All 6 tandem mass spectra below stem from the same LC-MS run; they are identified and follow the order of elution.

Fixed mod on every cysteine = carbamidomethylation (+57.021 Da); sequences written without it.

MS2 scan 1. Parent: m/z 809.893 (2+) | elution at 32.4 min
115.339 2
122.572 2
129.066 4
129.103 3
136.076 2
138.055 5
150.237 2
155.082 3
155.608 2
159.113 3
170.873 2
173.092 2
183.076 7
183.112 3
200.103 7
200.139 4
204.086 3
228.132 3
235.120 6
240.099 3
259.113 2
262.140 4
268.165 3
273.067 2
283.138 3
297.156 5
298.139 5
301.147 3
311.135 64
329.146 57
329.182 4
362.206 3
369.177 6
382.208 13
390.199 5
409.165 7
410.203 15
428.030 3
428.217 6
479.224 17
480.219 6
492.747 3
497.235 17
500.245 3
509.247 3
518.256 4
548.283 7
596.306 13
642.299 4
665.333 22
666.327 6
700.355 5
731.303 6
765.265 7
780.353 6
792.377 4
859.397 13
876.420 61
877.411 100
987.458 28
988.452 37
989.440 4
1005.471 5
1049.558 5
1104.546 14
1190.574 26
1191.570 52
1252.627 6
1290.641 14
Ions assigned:
m/z 262.14: y2 +DK
m/z 390.20: y3 +Q
m/z 518.26: y4 +Q
m/z 665.33: y5 +F
m/z 780.35: y6 +N[Deamidated]
m/z 877.41: y7 +P
m/z 1005.47: y8 +Q
m/z 1104.55: y9 +V
m/z 1191.57: y10 +S
m/z 1290.64: y11 +V
m/z 329.15: b3 +EAQ
m/z 428.22: b4 +V
m/z 129.10: y1-H2O
m/z 500.25: y4-H2O
m/z 859.40: y7-H2O
m/z 987.46: y8-H2O
m/z 988.45: y8-NH3
m/z 183.08: b2-H2O
m/z 311.14: b3-H2O
m/z 410.20: b4-H2O
m/z 497.24: b5-H2O
m/z 596.31: b6-H2O
m/z 173.09: a2
m/z 301.15: a3
m/z 200.10: int. AQ
m/z 731.30: int. PN[Deamidated]FQQD
Likeliest peptide: EAQVSVQPN[Deamidated]FQQDK
Posterior probability: 0.98
Not ruled out: none in contention
Protein: Prostaglandin-H2 D-isomerase (PTGDS, P41222)

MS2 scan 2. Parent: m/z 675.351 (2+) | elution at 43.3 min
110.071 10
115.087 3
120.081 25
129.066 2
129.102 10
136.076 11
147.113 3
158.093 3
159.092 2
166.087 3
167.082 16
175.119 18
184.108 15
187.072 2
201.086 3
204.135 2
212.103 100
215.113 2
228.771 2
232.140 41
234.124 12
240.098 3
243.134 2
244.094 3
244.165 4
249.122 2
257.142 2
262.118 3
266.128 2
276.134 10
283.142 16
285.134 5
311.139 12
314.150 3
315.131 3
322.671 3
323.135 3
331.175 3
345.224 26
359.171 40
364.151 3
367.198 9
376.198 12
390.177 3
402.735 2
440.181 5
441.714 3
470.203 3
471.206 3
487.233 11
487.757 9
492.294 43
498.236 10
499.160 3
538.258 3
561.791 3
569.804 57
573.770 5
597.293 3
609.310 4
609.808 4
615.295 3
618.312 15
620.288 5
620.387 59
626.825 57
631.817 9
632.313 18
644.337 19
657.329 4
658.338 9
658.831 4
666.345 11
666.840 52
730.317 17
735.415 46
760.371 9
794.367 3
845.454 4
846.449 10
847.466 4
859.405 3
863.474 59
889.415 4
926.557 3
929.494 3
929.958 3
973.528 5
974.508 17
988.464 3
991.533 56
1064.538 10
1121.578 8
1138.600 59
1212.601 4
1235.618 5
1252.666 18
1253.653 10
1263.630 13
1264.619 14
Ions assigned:
m/z 175.12: y1 +R
m/z 232.14: y2 +G
m/z 345.22: y3 +L
m/z 492.29: y4 +F
m/z 620.39: y5 +K
m/z 735.42: y6 +D
m/z 863.47: y7 +Q
m/z 991.53: y8 +Q
m/z 1138.60: y9 +F
m/z 569.80: y9(2+)
m/z 626.83: y10(2+) +N
m/z 212.10: b2 +PN
m/z 359.17: b3 +F
m/z 487.23: b4 +Q
m/z 615.30: b5 +Q
m/z 730.32: b6 +D
m/z 158.09: y1-NH3
m/z 215.11: y2-NH3
m/z 846.45: y7-NH3
m/z 973.53: y8-H2O
m/z 974.51: y8-NH3
m/z 487.76: y8-NH3(2+)
m/z 1121.58: y9-NH3
m/z 1235.62: y10-NH3
m/z 618.31: y10-NH3(2+)
m/z 470.20: b4-NH3
m/z 184.11: a2
m/z 331.18: a3
m/z 666.35: precursor-H2O(2+)
m/z 666.84: precursor-NH3(2+)
m/z 234.12: int. NF-CO
m/z 244.09: int. QD
m/z 262.12: int. NF
m/z 276.13: int. FQ
m/z 390.18: int. NFQ
m/z 120.08: F immonium
Likeliest peptide: PNFQQDKFLGR
Posterior probability: 0.99
Not ruled out: none in contention
Protein: Prostaglandin-H2 D-isomerase (PTGDS, P41222)

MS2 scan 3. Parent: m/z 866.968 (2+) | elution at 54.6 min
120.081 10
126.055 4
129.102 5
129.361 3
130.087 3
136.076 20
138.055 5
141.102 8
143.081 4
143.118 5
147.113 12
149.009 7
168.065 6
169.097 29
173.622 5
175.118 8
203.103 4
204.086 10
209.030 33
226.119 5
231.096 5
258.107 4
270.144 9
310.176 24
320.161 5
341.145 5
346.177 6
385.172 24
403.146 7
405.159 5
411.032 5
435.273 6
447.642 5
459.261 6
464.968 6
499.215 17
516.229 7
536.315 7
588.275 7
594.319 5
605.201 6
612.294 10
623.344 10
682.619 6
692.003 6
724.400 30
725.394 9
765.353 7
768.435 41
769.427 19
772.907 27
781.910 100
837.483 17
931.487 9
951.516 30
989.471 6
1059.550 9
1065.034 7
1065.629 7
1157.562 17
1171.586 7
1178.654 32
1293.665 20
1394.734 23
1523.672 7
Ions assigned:
m/z 175.12: y1 +R
m/z 435.27: y3 +FL
m/z 536.32: y4 +T
m/z 623.34: y5 +S
m/z 724.40: y6 +T
m/z 837.48: y7 +L
m/z 951.52: y8 +N
m/z 1178.65: y11 +GGL
m/z 1293.67: y12 +D
m/z 1394.73: y13 +T
m/z 781.91: y15(2+) +PA
m/z 612.29: b7
m/z 772.91: y15-H2O(2+)
m/z 143.12: a2
m/z 141.10: int. AP-CO
m/z 169.10: int. AP
m/z 270.14: int. PAT
m/z 385.17: int. PATD
m/z 499.22: int. PATDGG
m/z 120.08: F immonium
Likeliest peptide: VAPATDGGLNLTSTFLR
Posterior probability: 0.99
Not ruled out: none in contention
Protein: Prostaglandin-H2 D-isomerase (PTGDS, P41222)

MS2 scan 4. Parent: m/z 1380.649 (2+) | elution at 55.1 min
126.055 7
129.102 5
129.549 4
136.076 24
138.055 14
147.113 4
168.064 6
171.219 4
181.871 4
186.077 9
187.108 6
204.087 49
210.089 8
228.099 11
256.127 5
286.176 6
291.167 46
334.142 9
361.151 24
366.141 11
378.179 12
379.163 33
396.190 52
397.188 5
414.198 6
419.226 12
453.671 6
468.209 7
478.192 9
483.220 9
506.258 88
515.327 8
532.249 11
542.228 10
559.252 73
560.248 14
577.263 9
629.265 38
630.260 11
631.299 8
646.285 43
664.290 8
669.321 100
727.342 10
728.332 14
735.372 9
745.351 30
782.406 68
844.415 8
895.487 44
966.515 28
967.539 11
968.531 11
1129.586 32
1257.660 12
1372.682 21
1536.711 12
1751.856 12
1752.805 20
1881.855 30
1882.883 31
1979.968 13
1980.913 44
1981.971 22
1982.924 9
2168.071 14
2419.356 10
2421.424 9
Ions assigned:
m/z 147.11: y1 +K
m/z 291.17: y3 +GS
m/z 419.23: y4 +Q
m/z 506.26: y5 +S
m/z 669.32: y6 +Y
m/z 782.41: y7 +L
m/z 895.49: y8 +L
m/z 966.52: y9 +A
m/z 1129.59: y10 +Y
m/z 1257.66: y11 +Q
m/z 1372.68: y12 +D
m/z 129.10: y1-H2O
m/z 228.10: b3-H2O
m/z 478.19: b5-H2O
m/z 577.26: b6-H2O
m/z 664.29: b7-H2O
m/z 286.18: int. VSV
m/z 361.15: int. YSQ-H2O
m/z 379.16: int. YSQ
m/z 136.08: Y immonium
Likeliest peptide: GSTYSVSVVETDYDQYALLYSQGSK
Posterior probability: 0.90
Not ruled out: none in contention
Protein: Prostaglandin-H2 D-isomerase (PTGDS, P41222)

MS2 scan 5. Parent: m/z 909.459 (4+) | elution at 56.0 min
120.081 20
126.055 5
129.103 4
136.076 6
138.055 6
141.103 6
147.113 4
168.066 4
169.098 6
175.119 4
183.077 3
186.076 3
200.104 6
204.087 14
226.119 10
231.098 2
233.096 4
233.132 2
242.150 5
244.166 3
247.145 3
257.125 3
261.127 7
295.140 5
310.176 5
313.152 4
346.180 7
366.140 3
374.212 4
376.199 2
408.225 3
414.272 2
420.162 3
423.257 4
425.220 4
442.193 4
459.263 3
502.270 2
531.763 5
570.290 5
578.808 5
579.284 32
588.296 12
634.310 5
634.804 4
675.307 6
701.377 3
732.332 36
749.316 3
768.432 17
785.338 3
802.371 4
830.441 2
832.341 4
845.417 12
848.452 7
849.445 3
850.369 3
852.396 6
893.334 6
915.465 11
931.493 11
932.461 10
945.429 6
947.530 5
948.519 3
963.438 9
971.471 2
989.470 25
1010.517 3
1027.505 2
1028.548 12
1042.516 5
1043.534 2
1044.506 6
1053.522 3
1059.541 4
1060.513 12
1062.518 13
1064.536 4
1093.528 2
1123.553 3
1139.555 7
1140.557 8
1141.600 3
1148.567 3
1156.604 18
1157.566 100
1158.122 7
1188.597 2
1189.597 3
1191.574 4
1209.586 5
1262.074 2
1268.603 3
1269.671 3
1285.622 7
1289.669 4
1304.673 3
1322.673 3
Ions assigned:
m/z 175.12: y1 +R
m/z 425.22: y3 +SY
m/z 675.31: y5 +SY
m/z 732.33: y6 +G
m/z 845.42: y7 +L
m/z 932.46: y8 +S
m/z 989.47: y9 +G
m/z 1060.51: y10 +A
m/z 1157.57: y11 +P
m/z 579.28: y11(2+)
m/z 1285.62: y12 +Q
m/z 1209.59: y21(2+)
m/z 1062.52: b17(2+)
m/z 971.47: y9-H2O
m/z 1139.56: y11-H2O
m/z 1268.60: y12-NH3
m/z 634.31: y12-H2O(2+)
m/z 634.80: y12-NH3(2+)
m/z 1053.52: b17-H2O(2+)
m/z 242.15: a2
m/z 141.10: int. PA-CO
m/z 169.10: int. PA
m/z 226.12: int. QP
m/z 231.10: int. ET
m/z 233.10: int. TM
m/z 313.15: int. PAGS
m/z 346.18: int. TML
m/z 459.26: int. TMLL
m/z 120.08: F immonium
m/z 136.08: Y immonium
m/z 1140.56: y11-H2O+i
Likeliest peptide: [Acetyl]-NLTSTFLRKNQCETRTMLLQPAGSLGSYSYR
Posterior probability: 0.90
Not ruled out: none in contention
Protein: Prostaglandin-H2 D-isomerase (PTGDS, P41222)

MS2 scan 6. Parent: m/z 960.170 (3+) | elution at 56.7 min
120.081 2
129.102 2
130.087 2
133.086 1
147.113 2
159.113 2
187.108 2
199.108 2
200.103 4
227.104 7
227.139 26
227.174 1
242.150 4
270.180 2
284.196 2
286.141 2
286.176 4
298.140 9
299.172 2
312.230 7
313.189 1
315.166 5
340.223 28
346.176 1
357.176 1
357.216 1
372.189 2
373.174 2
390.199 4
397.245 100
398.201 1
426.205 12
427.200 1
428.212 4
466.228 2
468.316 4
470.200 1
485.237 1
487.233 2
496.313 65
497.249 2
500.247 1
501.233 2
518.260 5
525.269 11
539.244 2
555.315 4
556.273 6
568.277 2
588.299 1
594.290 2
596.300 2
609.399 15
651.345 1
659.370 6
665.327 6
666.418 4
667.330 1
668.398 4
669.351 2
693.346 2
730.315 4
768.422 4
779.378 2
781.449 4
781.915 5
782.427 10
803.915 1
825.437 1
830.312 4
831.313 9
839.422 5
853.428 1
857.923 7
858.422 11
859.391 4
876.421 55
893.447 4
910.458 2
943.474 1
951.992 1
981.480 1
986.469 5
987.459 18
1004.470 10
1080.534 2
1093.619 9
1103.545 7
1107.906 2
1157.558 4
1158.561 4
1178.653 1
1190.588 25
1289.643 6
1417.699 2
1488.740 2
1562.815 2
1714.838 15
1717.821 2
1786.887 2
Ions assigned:
m/z 147.11: y1 +K
m/z 390.20: y3 +QD
m/z 518.26: y4 +Q
m/z 665.33: y5 +F
m/z 779.38: y6 +N
m/z 876.42: y7 +P
m/z 1004.47: y8 +Q
m/z 1103.55: y9 +V
m/z 1190.59: y10 +S
m/z 1289.64: y11 +V
m/z 1417.70: y12 +Q
m/z 1488.74: y13 +A
m/z 1714.84: y15 +PE
m/z 857.92: y15(2+)
m/z 893.45: y16(2+) +A
m/z 227.14: b2 +[Acetyl]-AL
m/z 340.22: b3 +L
m/z 397.25: b4 +G
m/z 496.31: b5 +V
m/z 609.40: b6 +L
m/z 666.42: b7 +G
m/z 781.45: b8 +D
m/z 1093.62: b11 +LQA
m/z 129.10: y1-H2O
m/z 130.09: y1-NH3
m/z 372.19: y3-H2O
m/z 373.17: y3-NH3
m/z 500.25: y4-H2O
m/z 501.23: y4-NH3
m/z 858.42: y7-H2O
m/z 859.39: y7-NH3
m/z 986.47: y8-H2O
m/z 987.46: y8-NH3
m/z 312.23: a3
m/z 468.32: a5
m/z 159.11: int. VS-CO
m/z 187.11: int. VS
m/z 199.11: int. PE-CO
m/z 200.10: int. QA
m/z 227.10: int. PE
m/z 227.17: int. LL
m/z 242.15: int. LQ
m/z 270.18: int. LGV
m/z 284.20: int. LLG
m/z 286.14: int. LGD
m/z 286.18: int. VSV
m/z 298.14: int. APE
m/z 299.17: int. AQV
m/z 313.19: int. LQA
m/z 315.17: int. QVS
m/z 357.18: int. DLQ
m/z 428.21: int. DLQA
m/z 487.23: int. QPNF
m/z 525.27: int. PEAQV
m/z 730.32: int. PNFQQD
m/z 120.08: F immonium
Likeliest peptide: [Acetyl]-ALLGVLGDLQAAPEAQVSVQPNFQQDK
Posterior probability: 0.99
Not ruled out: none in contention
Protein: Prostaglandin-H2 D-isomerase (PTGDS, P41222)

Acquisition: In terms of species, the sample is from Homo sapiens. Fragment ions were generated by HCD.